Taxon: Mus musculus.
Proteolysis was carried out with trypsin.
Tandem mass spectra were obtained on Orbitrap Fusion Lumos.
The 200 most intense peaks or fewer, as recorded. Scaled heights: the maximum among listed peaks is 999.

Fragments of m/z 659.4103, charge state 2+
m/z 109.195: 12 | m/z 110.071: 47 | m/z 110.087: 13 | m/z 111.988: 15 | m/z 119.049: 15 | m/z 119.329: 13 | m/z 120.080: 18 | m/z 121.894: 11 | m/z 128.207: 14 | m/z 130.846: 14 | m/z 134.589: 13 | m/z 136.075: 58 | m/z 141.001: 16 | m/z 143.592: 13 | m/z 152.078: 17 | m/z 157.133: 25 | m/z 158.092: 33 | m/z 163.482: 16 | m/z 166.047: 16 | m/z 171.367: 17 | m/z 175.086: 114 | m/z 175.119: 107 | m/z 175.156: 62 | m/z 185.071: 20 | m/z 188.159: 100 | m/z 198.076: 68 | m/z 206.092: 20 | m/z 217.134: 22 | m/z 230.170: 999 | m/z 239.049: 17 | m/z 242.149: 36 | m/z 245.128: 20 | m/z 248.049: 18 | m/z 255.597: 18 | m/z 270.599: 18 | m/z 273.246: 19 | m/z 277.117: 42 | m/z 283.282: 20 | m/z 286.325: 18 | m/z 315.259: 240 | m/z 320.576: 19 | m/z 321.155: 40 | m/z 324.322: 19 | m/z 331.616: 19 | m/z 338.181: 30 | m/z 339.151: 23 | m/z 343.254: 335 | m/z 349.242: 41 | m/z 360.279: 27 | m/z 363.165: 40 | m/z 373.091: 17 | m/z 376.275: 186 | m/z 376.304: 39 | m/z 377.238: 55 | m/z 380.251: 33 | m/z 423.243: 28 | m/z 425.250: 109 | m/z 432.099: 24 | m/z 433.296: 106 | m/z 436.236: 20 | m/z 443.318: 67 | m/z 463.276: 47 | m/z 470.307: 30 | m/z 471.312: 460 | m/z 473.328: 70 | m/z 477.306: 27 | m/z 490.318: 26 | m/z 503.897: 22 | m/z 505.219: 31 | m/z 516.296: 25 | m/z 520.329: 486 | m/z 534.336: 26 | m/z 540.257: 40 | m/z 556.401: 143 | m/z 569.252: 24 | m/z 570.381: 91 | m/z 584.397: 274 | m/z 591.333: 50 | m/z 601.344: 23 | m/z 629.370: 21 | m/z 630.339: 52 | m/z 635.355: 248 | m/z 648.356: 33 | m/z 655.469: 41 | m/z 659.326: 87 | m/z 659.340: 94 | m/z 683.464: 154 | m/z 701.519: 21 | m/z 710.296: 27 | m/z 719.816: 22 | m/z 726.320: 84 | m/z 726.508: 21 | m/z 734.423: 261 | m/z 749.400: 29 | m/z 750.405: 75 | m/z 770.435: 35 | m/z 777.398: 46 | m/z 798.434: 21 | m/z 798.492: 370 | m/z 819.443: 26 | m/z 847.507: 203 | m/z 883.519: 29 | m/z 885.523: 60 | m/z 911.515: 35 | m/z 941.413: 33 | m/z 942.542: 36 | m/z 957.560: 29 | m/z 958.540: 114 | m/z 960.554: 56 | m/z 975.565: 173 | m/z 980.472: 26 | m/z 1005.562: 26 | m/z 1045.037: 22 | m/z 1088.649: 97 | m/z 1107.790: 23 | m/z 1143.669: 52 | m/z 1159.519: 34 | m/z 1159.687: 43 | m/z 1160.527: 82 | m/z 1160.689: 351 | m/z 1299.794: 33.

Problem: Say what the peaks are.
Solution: 230.170 tag ion, 242.149 internal QL, 315.259 a1, 343.254 b1, 376.275 y1, 433.296 y2, 443.318 a2, 471.312 b2, 520.329 y3, 556.401 a3, 584.397 b3, 635.355 y4, 655.469 a4, 683.464 b4, 734.423 y5, 798.492 b5, 847.507 y6, 885.523 b6, 942.542 b7, 957.560 y7-H2O, 958.540 y7-NH3, 975.565 y7

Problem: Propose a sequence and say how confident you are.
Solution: (tmt)-LQLVDSGK(tmt) (99%)